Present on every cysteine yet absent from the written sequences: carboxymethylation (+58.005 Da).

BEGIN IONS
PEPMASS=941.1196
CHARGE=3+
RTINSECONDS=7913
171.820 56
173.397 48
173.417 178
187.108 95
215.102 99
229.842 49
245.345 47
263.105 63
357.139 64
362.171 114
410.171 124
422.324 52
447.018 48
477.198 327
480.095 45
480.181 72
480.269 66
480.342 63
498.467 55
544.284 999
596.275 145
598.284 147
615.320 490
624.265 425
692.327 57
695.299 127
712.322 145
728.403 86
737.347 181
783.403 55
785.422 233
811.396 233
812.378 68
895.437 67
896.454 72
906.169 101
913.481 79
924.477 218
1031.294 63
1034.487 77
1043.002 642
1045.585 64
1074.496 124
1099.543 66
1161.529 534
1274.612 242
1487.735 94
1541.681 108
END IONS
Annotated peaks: {"544.28": "y_5", "615.32": "y_6", "728.40": "y_7", "785.42": "y_8", "913.48": "y_9", "1074.50": "y_10", "1161.53": "y_11", "1274.61": "y_12", "1487.74": "y_14", "1043.00": "y_20 2+", "1099.54": "y_21 2+", "215.10": "b_2", "362.17": "b_3", "477.20": "b_4", "624.27": "b_5", "737.35": "b_6", "896.45": "y_9-NH3", "1034.49": "y_20-NH3 2+", "187.11": "a_2", "357.14": "internal-PGSD", "410.17": "internal-FDF", "598.28": "internal-PGSDQL"}
Proposed peptide: DVFDFIPGSDQLNVISCQGLAPSQGR - 99%
PTMs: only the fixed ones
Molecular formula: C122H189N33O42S
Theoretical neutral mass: 2820.3389 Da
Error: -0.7 ppm
Protein match: Collagen alpha-1(VI) chain (COL6A1, P12109)
Residues: 758-783
Residues whose order the peaks leave open: D1-V2, P7-L12, N13-V14, P22-R26

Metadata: The sample was prepared from Homo sapiens. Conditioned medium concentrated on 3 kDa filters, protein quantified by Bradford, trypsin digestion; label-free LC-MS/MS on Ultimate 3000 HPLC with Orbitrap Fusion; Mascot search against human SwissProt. Recorded for this sample: strain: adipose-derived mesenchymal stromal cells; material: conditioned medium; treatment: none (resting); extract: proteins retained on 3 kDa filter. Digestion protease: trypsin. The measurements were made on Orbitrap Fusion.